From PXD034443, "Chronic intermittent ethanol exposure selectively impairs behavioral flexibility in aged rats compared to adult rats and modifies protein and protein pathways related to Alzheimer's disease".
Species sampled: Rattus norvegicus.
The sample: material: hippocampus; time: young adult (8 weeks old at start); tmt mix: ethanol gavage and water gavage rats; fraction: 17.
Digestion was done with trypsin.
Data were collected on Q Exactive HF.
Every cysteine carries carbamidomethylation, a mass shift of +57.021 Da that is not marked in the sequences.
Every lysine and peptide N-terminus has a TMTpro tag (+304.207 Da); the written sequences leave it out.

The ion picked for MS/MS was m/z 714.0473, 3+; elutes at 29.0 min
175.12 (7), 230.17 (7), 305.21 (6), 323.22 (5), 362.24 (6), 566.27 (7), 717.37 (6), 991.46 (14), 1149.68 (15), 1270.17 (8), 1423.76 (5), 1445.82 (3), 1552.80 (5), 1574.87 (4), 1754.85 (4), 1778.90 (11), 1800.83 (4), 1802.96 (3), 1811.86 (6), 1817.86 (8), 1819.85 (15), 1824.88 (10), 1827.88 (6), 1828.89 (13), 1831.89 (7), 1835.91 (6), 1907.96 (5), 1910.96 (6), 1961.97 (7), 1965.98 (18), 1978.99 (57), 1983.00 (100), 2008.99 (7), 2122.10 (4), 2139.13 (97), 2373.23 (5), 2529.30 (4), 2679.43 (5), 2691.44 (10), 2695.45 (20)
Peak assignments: 175.12 = y1 +R, 566.27 = y4 +NNY, 991.46 = y8, 1423.76 = y9 +K, 1552.80 = y10 +E, 1778.90 = y12 +PE, 362.24 = b1 +G, 717.37 = b4 +PEE, 1149.68 = b5 +K, 1445.82 = b8 +PAQ, 1574.87 = b9 +E, 1802.96 = b11 +NN, 305.21 = intact tag
Interpretation: GPEEKPAQENNYR [confident, 99%]
Chemical formula: C80[13C]14H148N22[15N]4O30 | Calculated mass: 2139.1206 Da | Cleavages seen: 8 of 12 | Protein's organism: Rattus norvegicus